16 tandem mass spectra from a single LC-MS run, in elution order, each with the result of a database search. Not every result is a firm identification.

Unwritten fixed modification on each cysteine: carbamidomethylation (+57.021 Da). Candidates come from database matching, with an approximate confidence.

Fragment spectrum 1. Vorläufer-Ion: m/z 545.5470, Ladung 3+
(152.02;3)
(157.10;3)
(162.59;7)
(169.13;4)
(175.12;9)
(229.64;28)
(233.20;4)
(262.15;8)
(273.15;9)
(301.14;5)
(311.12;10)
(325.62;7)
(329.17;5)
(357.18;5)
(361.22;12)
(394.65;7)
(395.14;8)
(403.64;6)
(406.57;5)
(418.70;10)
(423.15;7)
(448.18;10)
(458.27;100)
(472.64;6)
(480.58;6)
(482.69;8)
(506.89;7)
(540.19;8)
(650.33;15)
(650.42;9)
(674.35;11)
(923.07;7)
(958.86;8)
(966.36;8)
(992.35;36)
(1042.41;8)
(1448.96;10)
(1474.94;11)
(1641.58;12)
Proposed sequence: [Acetyl]-MHHSDS[Phospho]SGESPVSR 40% or [Acetyl]-MHHSDSS[Phospho]GESPVSR 30% or [Acetyl]-MHHS[Phospho]DSSGESPVSR 15% or [Acetyl]-MHHSDSSGES[Phospho]PVSR 10%
Protein match: TSC22 domain family protein 1 (LOC113081966, A0A6P6NKY8)
Assignments, assuming the first:
y1+: 175.12
y4++: 229.64
y2+: 262.15
y5++: 273.15
b2+: 311.12
b5++: 325.62
y7-H2O++: 357.18
y3+: 361.22
b3+: 448.18
y4+: 458.27
b10-H3PO4++: 540.19
y6+: 674.35
b9-H3PO4+: 992.35

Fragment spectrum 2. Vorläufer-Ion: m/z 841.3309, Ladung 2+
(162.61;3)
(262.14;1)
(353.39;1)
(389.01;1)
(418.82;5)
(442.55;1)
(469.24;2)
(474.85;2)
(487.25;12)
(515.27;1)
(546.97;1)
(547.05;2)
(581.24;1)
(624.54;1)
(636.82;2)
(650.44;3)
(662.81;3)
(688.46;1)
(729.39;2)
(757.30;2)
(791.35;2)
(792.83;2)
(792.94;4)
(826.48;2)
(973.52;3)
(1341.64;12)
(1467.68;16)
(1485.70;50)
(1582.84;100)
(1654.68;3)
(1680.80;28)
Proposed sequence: S[Phospho]GSS[Phospho]TEMLNKPQDK 25% or SGS[Phospho]S[Phospho]TEMLNKPQDK 25% or S[Phospho]GSST[Phospho]EMLNKPQDK 20% or SGS[Phospho]ST[Phospho]EMLNKPQDK 15%
Protein match: Nectin cell adhesion molecule 3 (LOC113062588, A0A6P6LUX4)
Assignments, assuming the first:
y2+: 262.14
y4-H2O+: 469.24
y4+: 487.25
y11-H3PO4++: 636.82
y6+: 729.39
y8+: 973.52

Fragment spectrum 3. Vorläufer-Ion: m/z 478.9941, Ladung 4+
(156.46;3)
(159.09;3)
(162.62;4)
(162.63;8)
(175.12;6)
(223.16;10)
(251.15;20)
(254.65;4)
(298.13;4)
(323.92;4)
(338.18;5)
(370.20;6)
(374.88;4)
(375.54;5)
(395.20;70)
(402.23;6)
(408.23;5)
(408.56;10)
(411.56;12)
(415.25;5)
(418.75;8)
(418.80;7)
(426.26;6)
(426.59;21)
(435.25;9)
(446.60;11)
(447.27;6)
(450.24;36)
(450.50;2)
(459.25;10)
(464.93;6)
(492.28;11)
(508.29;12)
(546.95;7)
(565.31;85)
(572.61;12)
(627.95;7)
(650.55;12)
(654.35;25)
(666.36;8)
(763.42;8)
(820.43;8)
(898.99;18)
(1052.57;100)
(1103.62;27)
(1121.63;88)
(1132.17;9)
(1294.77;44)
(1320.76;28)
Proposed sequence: HLHTQRPLS[Phospho]PTGLGYR 95%
Molecular formula: C81H130N27O25P | Calculated mass: 1911.9469 Da | Protein match: RNA-binding protein 15 (LOC113093919, A0A6P6P2Z0)
Assignments:
y1+: 175.12
a2+: 223.16
b2+: 251.15
y4++: 254.65
y2+: 338.18
b3-H2O+: 370.20
y3+: 395.20
b8++: 492.28
y4+: 508.29
y5+: 565.31
b12-H3PO4++: 654.35
y6+: 666.36
b9-H3PO4+: 1052.57

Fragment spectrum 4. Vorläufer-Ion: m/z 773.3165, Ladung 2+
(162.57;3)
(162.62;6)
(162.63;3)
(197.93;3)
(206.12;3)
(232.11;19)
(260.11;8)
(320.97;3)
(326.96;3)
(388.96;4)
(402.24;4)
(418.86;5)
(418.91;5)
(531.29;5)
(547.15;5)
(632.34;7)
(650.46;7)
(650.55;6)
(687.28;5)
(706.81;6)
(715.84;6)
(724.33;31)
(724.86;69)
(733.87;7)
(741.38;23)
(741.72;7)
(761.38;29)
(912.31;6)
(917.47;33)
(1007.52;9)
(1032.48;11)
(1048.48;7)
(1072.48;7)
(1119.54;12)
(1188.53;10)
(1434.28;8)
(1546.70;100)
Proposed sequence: CVS[Phospho]SDGVETEQVR 90% or CVSS[Phospho]DGVETEQVR 10%
Molecular formula: C57H97N18O28PS | Calculated mass: 1544.6178 Da
Assignments, assuming the first:
a2+: 232.11
b2+: 260.11
y3+: 402.24
y4+: 531.29
y5+: 632.34
b7-H3PO4+: 687.28
p-H3PO4++: 724.33
y6+: 761.38
y8+: 917.47
y9+: 1032.48
y10+: 1119.54
y11-H3PO4+: 1188.53

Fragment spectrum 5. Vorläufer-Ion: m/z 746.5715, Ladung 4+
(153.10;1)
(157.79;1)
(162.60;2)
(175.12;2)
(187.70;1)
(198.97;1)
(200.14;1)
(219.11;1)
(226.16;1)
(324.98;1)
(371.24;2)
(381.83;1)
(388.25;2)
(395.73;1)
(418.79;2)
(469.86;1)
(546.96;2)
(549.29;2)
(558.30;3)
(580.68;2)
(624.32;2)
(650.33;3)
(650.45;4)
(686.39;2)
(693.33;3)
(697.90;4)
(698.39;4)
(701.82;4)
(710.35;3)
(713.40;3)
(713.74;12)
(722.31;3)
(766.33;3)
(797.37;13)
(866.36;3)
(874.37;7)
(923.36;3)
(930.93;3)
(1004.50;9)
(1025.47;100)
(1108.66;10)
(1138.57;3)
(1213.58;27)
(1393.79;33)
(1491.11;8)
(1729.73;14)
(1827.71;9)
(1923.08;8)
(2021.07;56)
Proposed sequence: KGGKPGSANYES[Phospho]DEEESLPMSYDEKR 55% or KGGKPGS[Phospho]ANYESDEEESLPMSYDEKR 35%
Assignments, assuming the first:
y1+: 175.12
b4+: 371.24
y5-NH3+: 693.33
b14-H3PO4++: 701.82
y5+: 710.35
b15-H3PO4++: 766.33
y6+: 797.37
b17-H3PO4++: 874.37
b17++: 923.36
b18-H3PO4++: 930.93
y8+: 1025.47
y9+: 1138.57
b17-H2O+: 1827.71

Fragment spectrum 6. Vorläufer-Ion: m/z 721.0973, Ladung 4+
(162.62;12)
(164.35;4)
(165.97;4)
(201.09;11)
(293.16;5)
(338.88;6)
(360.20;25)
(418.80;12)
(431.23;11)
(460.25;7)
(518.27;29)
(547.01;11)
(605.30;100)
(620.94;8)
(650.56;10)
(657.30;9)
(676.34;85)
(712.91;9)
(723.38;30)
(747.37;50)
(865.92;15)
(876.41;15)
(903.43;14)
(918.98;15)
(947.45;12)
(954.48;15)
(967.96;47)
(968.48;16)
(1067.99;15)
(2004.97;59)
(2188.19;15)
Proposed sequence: RISLGSSKPS[Phospho]PGVVSSEGEAEAASSAGAGR 50% or RIS[Phospho]LGSSKPSPGVVSSEGEAEAASSAGAGR 15% or RISLGSS[Phospho]KPSPGVVSSEGEAEAASSAGAGR 10% or RISLGS[Phospho]SKPSPGVVSSEGEAEAASSAGAGR 10%
Protein match: Apoptotic chromatin condensation inducer in the nucleus-like isoform X3 (LOC113119896, A0A6P6RJH5)
Assignments, assuming the first:
internal EA: 201.09
y4+: 360.20
y5+: 431.23
y6+: 518.27
y7+: 605.30
y8+: 676.34
b14++: 723.38
y9+: 747.37
b17-H2O++: 865.92
y10+: 876.41
b18++: 903.43
b19-H3PO4++: 918.98
y11+: 947.45
b20-H3PO4++: 954.48
b19++: 967.96
b21++: 1067.99

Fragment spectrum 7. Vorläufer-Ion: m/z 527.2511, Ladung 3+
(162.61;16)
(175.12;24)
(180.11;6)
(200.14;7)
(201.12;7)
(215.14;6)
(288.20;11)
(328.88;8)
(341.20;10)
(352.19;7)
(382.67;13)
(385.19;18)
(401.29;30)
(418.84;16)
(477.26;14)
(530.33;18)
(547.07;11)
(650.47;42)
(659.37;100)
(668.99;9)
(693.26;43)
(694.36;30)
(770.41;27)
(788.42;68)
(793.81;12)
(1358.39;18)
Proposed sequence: AKS[Phospho]PDNVEEELLR 99%
Molecular formula: C63H107N18O27P | Calculated mass: 1578.7291 Da | Protein match: Uncharacterized protein LOC113057257 isoform X1 (LOC113057257, A0A6P6L712)
Assignments:
y1+: 175.12
b2+: 200.14
y2+: 288.20
y3+: 401.29
y4+: 530.33
y5+: 659.37
b6+: 693.26
b7-H3PO4+: 694.36
y6-H2O+: 770.41
y6+: 788.42

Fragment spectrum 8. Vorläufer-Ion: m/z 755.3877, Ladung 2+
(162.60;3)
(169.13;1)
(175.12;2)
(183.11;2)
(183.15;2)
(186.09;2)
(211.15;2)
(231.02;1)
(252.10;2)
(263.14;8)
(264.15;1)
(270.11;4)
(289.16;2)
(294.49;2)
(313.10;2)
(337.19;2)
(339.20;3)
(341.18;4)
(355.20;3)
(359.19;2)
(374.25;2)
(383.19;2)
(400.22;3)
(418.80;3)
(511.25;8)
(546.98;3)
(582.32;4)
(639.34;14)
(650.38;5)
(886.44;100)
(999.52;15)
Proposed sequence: DGPLQIPAVSQDNR 90%
Molecular formula: C63H104N20O23 | Calculated mass: 1508.7583 Da
Assignments:
y1+: 175.12
internal PL-CO: 183.15
internal PL: 211.15
b3-H2O+: 252.10
b3+: 270.11
y2+: 289.16
internal PLQ: 339.20
a4+: 355.20
b4+: 383.19
b5+: 511.25
y8+: 886.44
y9+: 999.52

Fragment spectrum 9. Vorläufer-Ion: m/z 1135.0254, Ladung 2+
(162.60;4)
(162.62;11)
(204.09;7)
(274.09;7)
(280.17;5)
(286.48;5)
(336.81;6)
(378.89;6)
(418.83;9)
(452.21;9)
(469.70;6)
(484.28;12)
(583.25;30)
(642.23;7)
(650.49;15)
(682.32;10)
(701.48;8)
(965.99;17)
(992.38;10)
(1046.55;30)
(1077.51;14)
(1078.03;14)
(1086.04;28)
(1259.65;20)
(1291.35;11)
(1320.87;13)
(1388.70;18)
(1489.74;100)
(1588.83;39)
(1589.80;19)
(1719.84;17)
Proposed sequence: DGS[Phospho]PLMVTENVTSATTTHVTK 90%
Molecular formula: C91H154N25O38PS | Calculated mass: 2268.0345 Da
Assignments:
b5-H3PO4+: 452.21
y4+: 484.28
b6-H3PO4+: 583.25
b7-H3PO4+: 682.32
b9-H2O+: 992.38
y10+: 1046.55
y20++: 1077.51
p-H3PO4++: 1086.04
y12+: 1259.65
y13+: 1388.70
y14+: 1489.74
y15+: 1588.83
y16+: 1719.84

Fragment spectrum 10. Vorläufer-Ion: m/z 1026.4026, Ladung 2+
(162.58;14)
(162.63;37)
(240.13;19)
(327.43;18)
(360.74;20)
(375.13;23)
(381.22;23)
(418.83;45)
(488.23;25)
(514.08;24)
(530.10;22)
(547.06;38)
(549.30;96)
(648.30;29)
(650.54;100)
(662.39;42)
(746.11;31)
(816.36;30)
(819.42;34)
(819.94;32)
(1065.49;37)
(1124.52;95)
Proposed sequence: MQDS[Phospho]QEETDMDLPAAYK 80% or MQDSQEET[Phospho]DMDLPAAYK 10%
Protein match: Integral membrane protein 2 (LOC113050859, A0A6P6KCS3)
Assignments, assuming the first:
internal PAA: 240.13
b3+: 375.13
y3+: 381.22
y5+: 549.30
y6+: 662.39
y10+: 1124.52

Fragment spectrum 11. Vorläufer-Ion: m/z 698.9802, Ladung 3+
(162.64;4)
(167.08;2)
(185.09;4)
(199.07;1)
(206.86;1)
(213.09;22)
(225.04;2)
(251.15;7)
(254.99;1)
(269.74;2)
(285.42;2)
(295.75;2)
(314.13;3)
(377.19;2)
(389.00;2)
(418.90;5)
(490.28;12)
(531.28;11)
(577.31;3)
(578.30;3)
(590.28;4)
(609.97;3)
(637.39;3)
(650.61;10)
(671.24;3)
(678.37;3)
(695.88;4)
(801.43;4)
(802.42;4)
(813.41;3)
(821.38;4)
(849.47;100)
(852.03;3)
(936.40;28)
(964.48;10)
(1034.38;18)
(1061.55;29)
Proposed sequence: HLGS[Phospho]LSEDDPDPDTLYLK 80% or HLGSLS[Phospho]EDDPDPDTLYLK 20%
Protein match: Band 4.1-like protein 1 isoform X1 (LOC113098306, A0A6P6PF78)
Assignments, assuming the first:
internal DP-CO: 185.09
internal DP: 213.09
b2+: 251.15
internal PDT: 314.13
b4-H3PO4+: 377.19
b5-H3PO4+: 490.28
y9++: 531.28
b6-H3PO4+: 577.31
internal PDTLY: 590.28
y5+: 637.39
b8-H3PO4+: 821.38
y7+: 849.47
b9-H3PO4+: 936.40
b9+: 1034.38
y9+: 1061.55

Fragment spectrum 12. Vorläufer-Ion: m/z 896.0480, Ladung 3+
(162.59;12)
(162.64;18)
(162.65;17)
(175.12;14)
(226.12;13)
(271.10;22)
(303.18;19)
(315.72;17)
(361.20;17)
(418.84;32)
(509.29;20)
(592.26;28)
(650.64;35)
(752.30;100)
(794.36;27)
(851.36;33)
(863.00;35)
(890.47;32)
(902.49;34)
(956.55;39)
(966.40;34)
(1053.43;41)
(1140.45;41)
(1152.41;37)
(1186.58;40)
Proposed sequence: FAVRPLSMSQS[Phospho]FDSSDVCSSDGAR 45% or FAVRPLSMS[Phospho]QSFDSSDVCSSDGAR 40%
Protein match: Protein spire homolog 1 isoform X1 (spire1b, A0A6P6R1E5)
Assignments, assuming the first:
y1+: 175.12
y3+: 303.18
y6+: 592.26
y7+: 752.30
y8+: 851.36
b8+: 902.49
y9+: 966.40
y10+: 1053.43
y11+: 1140.45
b11-H3PO4+: 1186.58

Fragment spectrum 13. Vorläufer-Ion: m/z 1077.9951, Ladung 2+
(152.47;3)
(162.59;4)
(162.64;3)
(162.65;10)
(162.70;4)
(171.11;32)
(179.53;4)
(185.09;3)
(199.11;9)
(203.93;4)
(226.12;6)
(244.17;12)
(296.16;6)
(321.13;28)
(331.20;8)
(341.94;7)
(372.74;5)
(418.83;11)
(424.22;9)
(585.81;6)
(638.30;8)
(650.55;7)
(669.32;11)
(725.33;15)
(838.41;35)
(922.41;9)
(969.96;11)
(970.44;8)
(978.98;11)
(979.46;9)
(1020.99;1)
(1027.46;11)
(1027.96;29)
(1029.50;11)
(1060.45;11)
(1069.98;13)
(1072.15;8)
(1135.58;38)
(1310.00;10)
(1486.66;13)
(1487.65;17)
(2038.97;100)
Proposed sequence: TPPQTGSPSS[Phospho]PTVLSCFSPK 85% or TPPQTGSPS[Phospho]SPTVLSCFSPK 15%
Molecular formula: C90H144N23O34PS | Calculated mass: 2153.9704 Da | Protein match: Microtubule-associated protein 1B-like (LOC113049537, A0A6P6K7B5)
Assignments, assuming the first:
a2+: 171.11
b2+: 199.11
y2+: 244.17
b3+: 296.16
y3+: 331.20
b4+: 424.22
y5+: 638.30
b7+: 669.32
y6+: 725.33
y7+: 838.41
y19++: 1027.46
y10+: 1135.58
y13+: 1486.66
y13+ M+1: 1487.65

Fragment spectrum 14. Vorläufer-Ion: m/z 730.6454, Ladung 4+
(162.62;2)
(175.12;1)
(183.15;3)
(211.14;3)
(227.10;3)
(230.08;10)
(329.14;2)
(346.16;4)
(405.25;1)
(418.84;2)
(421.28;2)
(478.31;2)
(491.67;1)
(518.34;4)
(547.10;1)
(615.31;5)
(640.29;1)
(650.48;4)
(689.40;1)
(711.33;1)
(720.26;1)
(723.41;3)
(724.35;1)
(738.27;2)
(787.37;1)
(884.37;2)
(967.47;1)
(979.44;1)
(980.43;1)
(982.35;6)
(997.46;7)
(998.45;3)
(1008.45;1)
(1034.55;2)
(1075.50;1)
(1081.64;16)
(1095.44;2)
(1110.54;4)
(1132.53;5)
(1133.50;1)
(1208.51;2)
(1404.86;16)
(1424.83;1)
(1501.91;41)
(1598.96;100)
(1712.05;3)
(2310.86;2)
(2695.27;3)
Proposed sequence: TGS[Phospho]LDGQNELLLPPPIIPLKKPVEDR 45% or T[Phospho]GSLDGQNELLLPPPIIPLKKPVEDR 45%
Protein match: Solute carrier family 41 member (LOC113041546, A0A6P6J948)
Assignments, assuming the first:
y1+: 175.12
internal LP-CO: 183.15
internal LP: 211.14
internal LPPP: 405.25
internal LLPP: 421.28
internal PPPII: 518.34
y5+: 615.31
b9-H3PO4+: 884.37
b9+: 982.35
b10-H3PO4+: 997.46
y9+: 1081.64
b10+: 1095.44
b11-H3PO4+: 1110.54
y12+: 1404.86
y13+: 1501.91
y14+: 1598.96
y15+: 1712.05

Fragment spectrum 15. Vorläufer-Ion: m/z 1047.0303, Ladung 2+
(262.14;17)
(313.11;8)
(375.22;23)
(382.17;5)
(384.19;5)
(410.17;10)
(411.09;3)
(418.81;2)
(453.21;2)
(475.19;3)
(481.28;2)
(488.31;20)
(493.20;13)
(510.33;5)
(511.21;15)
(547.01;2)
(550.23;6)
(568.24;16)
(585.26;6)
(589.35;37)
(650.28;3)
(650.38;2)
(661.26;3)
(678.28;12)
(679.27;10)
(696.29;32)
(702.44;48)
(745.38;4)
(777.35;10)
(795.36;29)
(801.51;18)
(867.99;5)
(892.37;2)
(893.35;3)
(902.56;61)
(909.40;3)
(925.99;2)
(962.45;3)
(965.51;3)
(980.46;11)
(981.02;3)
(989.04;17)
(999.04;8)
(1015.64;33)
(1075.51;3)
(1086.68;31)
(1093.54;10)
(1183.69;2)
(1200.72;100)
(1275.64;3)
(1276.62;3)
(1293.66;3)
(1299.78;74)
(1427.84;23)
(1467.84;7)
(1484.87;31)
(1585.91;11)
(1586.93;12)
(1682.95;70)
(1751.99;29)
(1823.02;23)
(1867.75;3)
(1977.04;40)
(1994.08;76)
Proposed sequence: DGAS[Phospho]PTGQVNAITVLTLLDK 99%
Molecular formula: C87H150N23O34P | Calculated mass: 2092.0453 Da | Protein match: Caveolae-associated protein 2b (cavin2b, A0A6P6NXP6)
Assignments:
y2+: 262.14
b4-H3PO4+: 313.11
y3+: 375.22
internal PTGQ: 384.19
b5-H3PO4+: 410.17
b4+: 411.09
y4+: 488.31
b6-H3PO4+: 511.21
b7-H3PO4+: 568.24
y5+: 589.35
b8-H3PO4+: 696.29
y6+: 702.44
b9-H3PO4+: 795.36
y7+: 801.51
y8+: 902.56
b10-H3PO4+: 909.40
y9+: 1015.64
y10+: 1086.68
y11-NH3+: 1183.69
y11+: 1200.72
y12+: 1299.78
y13+: 1427.84
y14-NH3+: 1467.84
y14+: 1484.87
y15+: 1585.91
y15+ M+1: 1586.93
y16+: 1682.95
y17-H3PO4+: 1751.99
y18-H3PO4+: 1823.02

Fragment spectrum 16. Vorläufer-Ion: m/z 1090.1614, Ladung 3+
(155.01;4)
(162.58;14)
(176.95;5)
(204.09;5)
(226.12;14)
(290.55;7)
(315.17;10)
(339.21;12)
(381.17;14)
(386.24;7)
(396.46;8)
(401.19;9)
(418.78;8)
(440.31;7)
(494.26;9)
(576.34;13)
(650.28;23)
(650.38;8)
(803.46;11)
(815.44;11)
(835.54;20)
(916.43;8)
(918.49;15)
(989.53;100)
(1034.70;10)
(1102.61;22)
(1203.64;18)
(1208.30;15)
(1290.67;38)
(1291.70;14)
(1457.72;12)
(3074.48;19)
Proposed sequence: LSNVS[Phospho]SSGSINMTDS[Phospho]PQLSTLADQVSASLAK 20% or LSNVSS[Phospho]SGSINMTDS[Phospho]PQLSTLADQVSASLAK 15% or LSNVSSS[Phospho]GSINMTDS[Phospho]PQLSTLADQVSASLAK 10% or LSNVSSSGS[Phospho]INMTDS[Phospho]PQLSTLADQVSASLAK 10%
Assignments, assuming the first:
internal PQ: 226.12
b3+: 315.17
y6+: 576.34
y8+: 803.46
y9+: 918.49
y10+: 989.53
y11+: 1102.61
y12+: 1203.64
y13+: 1290.67

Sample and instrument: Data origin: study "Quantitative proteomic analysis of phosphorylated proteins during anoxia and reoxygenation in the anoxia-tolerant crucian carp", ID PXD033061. The sample was taken from Carassius carassius. The study asks how protein phosphorylation in the brain and liver of the anoxia-tolerant crucian carp changes during anoxia and reoxygenation. Fish were kept 5 days in normoxia, 5 days in anoxia, or 5 days in anoxia followed by 1 day of reoxygenation, and phosphopeptides were quantified label-free. This deposit holds only brain runs. Conditions of this sample: material: brain; extract: phosphopeptides (TiO2 enrichment). The enzyme used for digestion was trypsin. Note that the instrument was Q Exactive.